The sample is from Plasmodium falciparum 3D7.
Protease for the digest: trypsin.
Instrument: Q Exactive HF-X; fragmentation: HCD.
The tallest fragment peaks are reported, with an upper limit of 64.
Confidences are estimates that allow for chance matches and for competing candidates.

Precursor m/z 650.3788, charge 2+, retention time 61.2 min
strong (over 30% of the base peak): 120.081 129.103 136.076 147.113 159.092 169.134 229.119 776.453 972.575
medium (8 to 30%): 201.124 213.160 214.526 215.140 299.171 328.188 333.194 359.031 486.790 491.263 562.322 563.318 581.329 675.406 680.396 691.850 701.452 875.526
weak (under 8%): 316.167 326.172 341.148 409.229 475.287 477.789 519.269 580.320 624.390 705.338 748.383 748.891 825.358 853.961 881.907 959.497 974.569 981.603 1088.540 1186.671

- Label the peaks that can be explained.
  129.10 = y1-H2O; 147.11 = y1; 201.12 = a2; 229.12 = b2; 328.19 = b3; 475.29 = y4; 477.79 = y9-H2O++; 486.79 = y9++; 562.32 = y5; 675.41 = y6; 776.45 = y7; 875.53 = y8; 972.58 = y9; 1186.67 = y11

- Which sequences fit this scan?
    IDVPVTLSTVQK | secure

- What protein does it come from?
  Transcription initiation TFIID-like, putative (PF3D7_1428800.2, A0A144A3A5), residues 65 to 76; the same sequence is also encoded elsewhere (other genes: 1).